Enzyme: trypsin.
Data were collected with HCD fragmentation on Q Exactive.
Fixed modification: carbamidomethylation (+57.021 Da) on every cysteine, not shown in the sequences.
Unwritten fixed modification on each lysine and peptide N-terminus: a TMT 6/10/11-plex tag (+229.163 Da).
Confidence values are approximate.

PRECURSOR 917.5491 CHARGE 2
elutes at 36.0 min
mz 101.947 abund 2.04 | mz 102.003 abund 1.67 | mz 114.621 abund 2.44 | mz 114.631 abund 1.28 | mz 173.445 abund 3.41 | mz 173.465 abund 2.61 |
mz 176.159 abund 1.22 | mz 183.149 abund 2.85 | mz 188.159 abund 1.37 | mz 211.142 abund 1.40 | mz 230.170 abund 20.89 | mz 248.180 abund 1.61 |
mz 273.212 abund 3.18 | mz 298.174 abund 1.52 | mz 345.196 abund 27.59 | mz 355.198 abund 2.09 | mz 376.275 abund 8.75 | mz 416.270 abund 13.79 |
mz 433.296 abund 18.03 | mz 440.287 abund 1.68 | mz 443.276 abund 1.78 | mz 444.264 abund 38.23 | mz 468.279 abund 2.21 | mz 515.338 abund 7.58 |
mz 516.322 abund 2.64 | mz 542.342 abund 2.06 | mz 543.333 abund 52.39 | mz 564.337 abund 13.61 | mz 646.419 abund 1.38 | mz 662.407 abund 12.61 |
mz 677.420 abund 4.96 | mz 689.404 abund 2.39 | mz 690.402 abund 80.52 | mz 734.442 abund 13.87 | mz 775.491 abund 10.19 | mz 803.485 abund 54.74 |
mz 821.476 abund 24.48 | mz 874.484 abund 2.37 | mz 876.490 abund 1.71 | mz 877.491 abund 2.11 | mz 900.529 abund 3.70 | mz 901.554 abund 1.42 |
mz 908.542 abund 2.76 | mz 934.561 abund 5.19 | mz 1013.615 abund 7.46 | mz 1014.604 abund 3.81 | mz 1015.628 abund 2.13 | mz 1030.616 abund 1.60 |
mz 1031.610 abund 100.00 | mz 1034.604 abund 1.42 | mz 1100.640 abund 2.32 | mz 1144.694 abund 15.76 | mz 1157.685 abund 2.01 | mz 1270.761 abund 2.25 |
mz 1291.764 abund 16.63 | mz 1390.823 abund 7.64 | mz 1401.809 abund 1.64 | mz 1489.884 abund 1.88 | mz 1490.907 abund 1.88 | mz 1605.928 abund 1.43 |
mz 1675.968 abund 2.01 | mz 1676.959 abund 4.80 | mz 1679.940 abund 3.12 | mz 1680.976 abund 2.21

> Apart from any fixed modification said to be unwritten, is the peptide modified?
No modification to report.

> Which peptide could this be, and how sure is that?
DVVFLPISGLMGK, probability 99%

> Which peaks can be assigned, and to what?
183.149 internal LP-CO
211.142 internal LP
230.170 whole tag
298.174 internal PIS
345.196 b1+
355.198 internal PISG
376.275 y1+
416.270 a2+
433.296 y2+
444.264 b2+
468.279 internal PISGL
515.338 a3+
543.333 b3+
564.337 y3+
662.407 a4+
677.420 y4+
690.402 b4+
734.442 y5+
775.491 a5+
803.485 b5+
821.476 y6+
900.529 b6+
908.542 p-H2O++
934.561 y7+
1013.615 b7+
1031.610 y8+
1144.694 y9+
1157.685 b9+
1270.761 b10+
1291.764 y10+
1390.823 y11+
1401.809 b11+